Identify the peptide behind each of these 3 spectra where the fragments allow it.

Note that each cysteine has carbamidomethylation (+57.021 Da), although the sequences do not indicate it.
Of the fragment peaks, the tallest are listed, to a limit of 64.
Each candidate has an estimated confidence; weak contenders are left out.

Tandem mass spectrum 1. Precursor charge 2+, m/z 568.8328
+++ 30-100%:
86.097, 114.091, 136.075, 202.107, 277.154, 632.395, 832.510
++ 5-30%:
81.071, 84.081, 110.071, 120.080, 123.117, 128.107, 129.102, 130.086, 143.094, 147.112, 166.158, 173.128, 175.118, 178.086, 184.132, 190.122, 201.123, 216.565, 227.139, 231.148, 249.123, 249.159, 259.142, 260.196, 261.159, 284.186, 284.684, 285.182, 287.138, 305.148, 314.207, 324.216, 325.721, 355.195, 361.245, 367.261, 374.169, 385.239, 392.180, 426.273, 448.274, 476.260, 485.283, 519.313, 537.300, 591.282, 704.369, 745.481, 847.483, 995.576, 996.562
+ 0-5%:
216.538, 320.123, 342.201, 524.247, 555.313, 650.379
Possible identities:
* (ac)-VYSILASTLK, probability 80%
Fragment matches: y(1) (147.112), y(2) (260.196), y(3) (361.245), y(4) (448.274), y(5) (519.313), y(6) (632.395), y(7) (745.481), y(8) (832.510), y(9) (995.576), b(2) (305.148), b(3) (392.180), y(1)-H2O (129.102), y(1)-NH3 (130.086), b(2)-H2O (287.138), b(3)-H2O (374.169), a(1) (114.091), a(2) (277.154), int(SI-CO) (173.128), int(SI) (201.123), int(SIL) (314.207), K-NH3 immonium (84.081), L/I immonium (86.097), Y immonium (136.075)

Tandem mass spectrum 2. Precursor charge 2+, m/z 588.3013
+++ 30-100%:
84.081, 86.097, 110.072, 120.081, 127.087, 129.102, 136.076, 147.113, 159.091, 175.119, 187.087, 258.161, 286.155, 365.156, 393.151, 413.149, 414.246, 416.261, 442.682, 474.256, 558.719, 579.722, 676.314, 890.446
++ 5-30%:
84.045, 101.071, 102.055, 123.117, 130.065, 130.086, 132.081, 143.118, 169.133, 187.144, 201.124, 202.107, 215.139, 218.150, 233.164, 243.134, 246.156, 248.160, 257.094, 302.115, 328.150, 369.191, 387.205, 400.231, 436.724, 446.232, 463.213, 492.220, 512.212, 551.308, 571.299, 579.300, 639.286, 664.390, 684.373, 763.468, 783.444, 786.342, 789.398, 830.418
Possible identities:
* VWTLSDPETK, probability 99%
From protein: WD repeat-containing protein 1 (Wdr1, O88342)
Peptide ends: one end was not made by the enzyme
Fragment matches: y(1) (147.113), y(2) (248.160), y(4) (474.256), y(6) (676.314), y(7) (789.398), y(8) (890.446), b(2) (286.155), b(3) (387.205), y(1)-H2O (129.102), y(1)-NH3 (130.086), y(8)-H2O^2 (436.724), b(3)-H2O (369.191), a(2) (258.161), precursor-H2O^2 (579.300), int(PET) (328.150), E-H2O immonium (84.045), K-NH3 immonium (84.081), L/I immonium (86.097), E immonium (102.055), W immonium (159.091)

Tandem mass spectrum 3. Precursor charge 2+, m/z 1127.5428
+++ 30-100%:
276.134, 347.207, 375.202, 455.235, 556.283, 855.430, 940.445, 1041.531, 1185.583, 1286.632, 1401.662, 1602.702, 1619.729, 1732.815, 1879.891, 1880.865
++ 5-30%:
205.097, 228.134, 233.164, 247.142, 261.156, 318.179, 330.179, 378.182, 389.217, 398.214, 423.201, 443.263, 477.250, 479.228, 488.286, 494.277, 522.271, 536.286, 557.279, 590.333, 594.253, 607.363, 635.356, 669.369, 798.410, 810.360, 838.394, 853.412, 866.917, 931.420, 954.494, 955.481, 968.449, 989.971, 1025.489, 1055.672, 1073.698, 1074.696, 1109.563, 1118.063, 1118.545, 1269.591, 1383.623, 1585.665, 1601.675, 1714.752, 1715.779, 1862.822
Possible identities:
* FGAVFLW(diox)DTGSSVGEITGHNK, probability 90%
From protein: WD repeat-containing protein 1 (Wdr1, O88342)
Fragment matches: y(2) (261.156), y(3) (398.214), y(4) (455.235), y(5) (556.283), y(6) (669.369), y(7) (798.410), y(8) (855.430), y(9) (954.494), y(10) (1041.531), y(12) (1185.583), y(13) (1286.632), y(14) (1401.662), y(15) (1619.729), y(15)^2 (810.360), y(16) (1732.815), y(16)^2 (866.917), y(17) (1879.891), y(17)^2 (940.445), y(18)^2 (989.971), y(19)^2 (1025.489), b(2) (205.097), b(3) (276.134), b(4) (375.202), b(5) (522.271), b(6) (635.356), b(7) (853.412), b(8) (968.449), y(8)-NH3 (838.394), y(13)-NH3 (1269.591), y(15)-NH3 (1602.702), y(16)-NH3 (1715.779), a(4) (347.207), a(5) (494.277), a(6) (607.363), precursor-H2O^2 (1118.545), int(GAV) (228.134), int(VF) (247.142), int(AVF) (318.179), int(FLW(diox)) (479.228), int(FLW(diox)D) (594.253)

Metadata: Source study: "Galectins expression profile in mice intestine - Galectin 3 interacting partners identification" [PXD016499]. Sampled organism(s): Mus musculus. Jejunum enterocyte lysates (Triton X-100/NP40); lactose-agarose pull-down with on-bead trypsin/LysC digestion, or Gal3-His Ni-NTA pull-down, SDS-PAGE band, in-gel digestion, StageTip desalting; nanoLC-MS/MS on Q Exactive HF-X or Orbitrap Fusion. Conditions of this sample: strain: C57BL/6; material: jejunum enterocytes. The digesting enzyme was trypsin. How were the ions fragmented? By HCD.